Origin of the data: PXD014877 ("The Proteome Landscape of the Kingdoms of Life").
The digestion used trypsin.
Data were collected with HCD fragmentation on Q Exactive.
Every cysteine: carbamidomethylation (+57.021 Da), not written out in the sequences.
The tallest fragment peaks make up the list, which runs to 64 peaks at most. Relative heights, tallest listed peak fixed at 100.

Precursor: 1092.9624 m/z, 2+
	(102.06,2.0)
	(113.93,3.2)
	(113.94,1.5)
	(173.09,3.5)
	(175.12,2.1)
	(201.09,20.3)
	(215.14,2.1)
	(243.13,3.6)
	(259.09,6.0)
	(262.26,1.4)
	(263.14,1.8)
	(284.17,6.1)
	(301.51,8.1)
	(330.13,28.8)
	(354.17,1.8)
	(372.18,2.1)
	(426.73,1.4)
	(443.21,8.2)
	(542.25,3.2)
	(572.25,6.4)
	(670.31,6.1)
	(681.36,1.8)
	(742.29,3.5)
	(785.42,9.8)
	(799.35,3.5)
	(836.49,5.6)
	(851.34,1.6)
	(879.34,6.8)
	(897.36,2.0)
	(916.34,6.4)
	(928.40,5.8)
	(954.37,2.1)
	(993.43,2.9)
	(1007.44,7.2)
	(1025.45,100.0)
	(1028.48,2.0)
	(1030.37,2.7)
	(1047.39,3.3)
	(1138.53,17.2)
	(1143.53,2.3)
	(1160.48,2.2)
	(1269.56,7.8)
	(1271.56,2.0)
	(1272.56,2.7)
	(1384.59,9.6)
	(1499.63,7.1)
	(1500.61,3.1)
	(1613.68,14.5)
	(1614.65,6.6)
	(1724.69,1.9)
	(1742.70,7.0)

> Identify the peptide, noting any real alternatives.
AEELENDDMLPEEQEEHK - 99%

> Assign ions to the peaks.
284.17 is y2; 542.25 is y4; 670.31 is y5; 799.35 is y6; 928.40 is y7; 1025.45 is y8; 1138.53 is y9; 1269.56 is y10; 1384.59 is y11; 1499.63 is y12; 1613.68 is y13; 1742.70 is y14; 201.09 is b2; 330.13 is b3; 443.21 is b4; 572.25 is b5; 916.34 is b8; 1047.39 is b9; 1160.48 is b10; 1007.44 is y8-H2O; 1724.69 is y14-H2O; 1030.37 is b9-NH3; 173.09 is a2; 215.14 is int EL-CO; 243.13 is int EL; 259.09 is int EE; 354.17 is int EEL-H2O; 372.18 is int EEL; 102.06 is immonium E

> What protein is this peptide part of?
E3 SUMO-protein ligase RanBP2 (LOC776067, A0A8V0YKW9, Gallus gallus), residues 692 to 709.